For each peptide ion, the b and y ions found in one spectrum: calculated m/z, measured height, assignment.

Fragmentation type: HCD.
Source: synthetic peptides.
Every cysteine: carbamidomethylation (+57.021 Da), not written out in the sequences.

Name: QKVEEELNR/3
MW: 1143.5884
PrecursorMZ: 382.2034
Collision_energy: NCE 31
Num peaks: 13
175.119 35 y1
201.627 4 y3++
257.161 1 b2
289.162 84 y2
356.229 4 b3
402.246 100 y3
485.272 2 b4
508.772 2 y8++
531.289 50 y4
614.314 1 b5
660.331 23 y5
789.374 23 y6
888.442 12 y7

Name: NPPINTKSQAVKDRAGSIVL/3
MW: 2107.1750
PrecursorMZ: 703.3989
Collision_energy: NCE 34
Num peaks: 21
132.102 63 y1
212.103 37 b2
231.170 37 y2
309.156 15 b3
422.240 15 b4
715.446 26 y7
736.433 9 y14++
786.957 12 y15++
830.473 36 y8
843.979 28 y16++
852.457 17 b8
900.521 24 y17++
939.513 10 b18++
949.047 100 y18++
958.568 51 y9
997.573 15 y19++
1057.636 23 y10
1128.674 29 y11
1256.732 17 y12
1343.764 40 y13
1471.859 9 y14

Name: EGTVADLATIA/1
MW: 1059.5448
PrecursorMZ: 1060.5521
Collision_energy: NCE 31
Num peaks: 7
288.119 56 b3
387.187 44 b4
458.225 56 b5
573.251 100 b6
686.336 68 b7
757.373 39 b8
858.420 24 b9

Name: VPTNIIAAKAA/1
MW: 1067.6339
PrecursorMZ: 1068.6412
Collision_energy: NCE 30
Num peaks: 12
289.187 15 y3
360.224 9 y4
412.219 34 b4
431.261 14 y5
525.303 100 b5
544.345 14 y6
638.387 63 b6
709.424 50 b7
780.461 37 b8
908.556 35 b9
969.573 14 y10
979.594 65 b10

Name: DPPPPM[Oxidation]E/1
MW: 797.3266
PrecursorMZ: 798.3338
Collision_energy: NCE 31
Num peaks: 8
213.087 9 b2
295.096 4 y2
310.140 18 b3
392.149 30 y3
407.193 9 b4
489.201 59 y4
586.254 100 y5
683.307 6 y6

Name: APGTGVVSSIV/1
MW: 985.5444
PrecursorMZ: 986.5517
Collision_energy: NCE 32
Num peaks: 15
169.097 9 b2
226.119 4 b3
231.170 5 y2
318.202 2 y3
327.166 16 b4
384.188 15 b5
405.234 3 y4
483.256 100 b6
504.303 3 y5
582.325 77 b7
669.357 21 b8
756.389 22 b9
818.462 2 y9
869.473 21 b10
915.515 22 y10

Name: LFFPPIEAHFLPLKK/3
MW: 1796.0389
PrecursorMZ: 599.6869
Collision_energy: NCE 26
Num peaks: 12
147.113 1 y1
261.160 34 b2
275.208 1 y2
408.228 4 b3
485.345 4 y4
646.890 23 y11++
695.416 100 y12++
745.497 1 y6
768.951 59 y13++
842.485 6 y14++
1052.556 2 b9
1292.772 6 y11

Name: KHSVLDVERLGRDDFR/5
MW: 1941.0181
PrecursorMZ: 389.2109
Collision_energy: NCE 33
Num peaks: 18
133.584 1 b2++
175.119 19 y1
177.100 2 b3++
189.120 8 b5+++
266.161 8 b2
322.187 80 y2
345.521 12 y8+++
353.193 7 b3
383.186 4 y6++
388.535 9 y9+++
421.558 65 y10+++
439.728 6 y7++
452.262 3 b4
459.901 100 y11+++
497.595 51 y12+++
530.618 2 y13+++
552.241 2 y4
559.629 1 y14+++

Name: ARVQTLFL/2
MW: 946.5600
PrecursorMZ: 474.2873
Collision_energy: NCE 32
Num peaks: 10
132.102 31 y1
228.146 4 b2
278.664 7 b5++
279.170 47 y2
327.214 2 b3
335.206 1 b6++
455.272 12 b4
556.320 59 b5
669.404 100 b6
816.473 40 b7

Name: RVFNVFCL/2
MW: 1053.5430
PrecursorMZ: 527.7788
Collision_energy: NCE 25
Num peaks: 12
132.102 11 y1
256.177 1 b2
292.133 51 y2
308.682 4 b5++
382.216 14 b6++
403.245 2 b3
439.201 8 y3
462.231 3 b7++
517.288 9 b4
616.357 60 b5
763.425 100 b6
923.456 26 b7

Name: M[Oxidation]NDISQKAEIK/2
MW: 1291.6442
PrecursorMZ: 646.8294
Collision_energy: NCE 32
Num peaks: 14
147.113 42 y1
260.197 59 y2
262.086 36 b2
377.113 81 b3
389.239 10 y3
460.277 27 y4
490.197 10 b4
517.235 12 b9++
573.312 12 y10++
588.372 17 y5
803.462 100 y7
916.546 43 y8
1031.573 37 y9
1033.462 26 b9

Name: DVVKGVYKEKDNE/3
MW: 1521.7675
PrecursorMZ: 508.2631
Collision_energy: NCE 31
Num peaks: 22
148.060 15 y1
215.103 34 b2
262.103 7 y2
314.171 4 b3
377.130 2 y3
381.685 6 y6++
463.217 7 y7++
499.287 5 b5
505.225 8 y4
509.782 3 b9++
541.262 16 y9++
573.830 4 b10++
598.356 15 b6
605.309 44 y10++
631.343 6 b11++
634.268 23 y5
654.843 100 y11++
688.364 11 b12++
761.419 5 b7
762.363 13 y6
925.426 9 y7
1081.516 11 y9